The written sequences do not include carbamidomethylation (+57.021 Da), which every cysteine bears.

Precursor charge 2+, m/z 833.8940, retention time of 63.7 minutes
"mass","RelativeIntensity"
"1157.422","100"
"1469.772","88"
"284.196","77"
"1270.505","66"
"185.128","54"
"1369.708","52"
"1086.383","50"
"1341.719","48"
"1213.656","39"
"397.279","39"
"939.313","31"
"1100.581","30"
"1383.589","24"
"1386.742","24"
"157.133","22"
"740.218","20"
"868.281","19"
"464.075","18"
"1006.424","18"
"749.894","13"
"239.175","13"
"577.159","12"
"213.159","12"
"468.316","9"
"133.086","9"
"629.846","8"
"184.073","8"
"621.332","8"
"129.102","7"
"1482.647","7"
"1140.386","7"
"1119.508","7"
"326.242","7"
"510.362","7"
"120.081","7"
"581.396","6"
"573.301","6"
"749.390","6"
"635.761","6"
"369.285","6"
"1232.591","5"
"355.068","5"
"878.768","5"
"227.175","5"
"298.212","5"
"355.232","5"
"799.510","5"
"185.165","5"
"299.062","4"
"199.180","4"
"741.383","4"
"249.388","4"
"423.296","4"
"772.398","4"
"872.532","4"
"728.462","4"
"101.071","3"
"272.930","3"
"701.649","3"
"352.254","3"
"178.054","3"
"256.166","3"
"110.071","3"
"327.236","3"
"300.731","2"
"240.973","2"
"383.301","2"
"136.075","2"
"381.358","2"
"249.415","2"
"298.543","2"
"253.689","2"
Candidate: ALVLADAGLCCIDEF
Match confidence: leaning, 75%
Neutral mass: 1665.773 Da
Peak assignments:
- y11, 1270.505
- y12, 1383.589
- y13, 1482.647
- b2, 185.128
- b3, 284.196
- b4, 397.279
- b5, 468.316
- a2, 157.133
- a4, 369.285
- int(LVL), 326.242
- imm(F), 120.081

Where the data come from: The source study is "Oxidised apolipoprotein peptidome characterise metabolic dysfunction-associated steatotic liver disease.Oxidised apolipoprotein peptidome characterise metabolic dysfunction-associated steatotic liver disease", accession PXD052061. Taxonomy: Homo sapiens. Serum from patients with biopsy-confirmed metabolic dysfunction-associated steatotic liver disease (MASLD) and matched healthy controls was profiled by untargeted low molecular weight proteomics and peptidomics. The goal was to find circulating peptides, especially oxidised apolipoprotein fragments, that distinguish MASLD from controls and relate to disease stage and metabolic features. Conditions of this sample: material: serum. No digest: the peptides were measured without adding a protease. Source instrument: Q Exactive.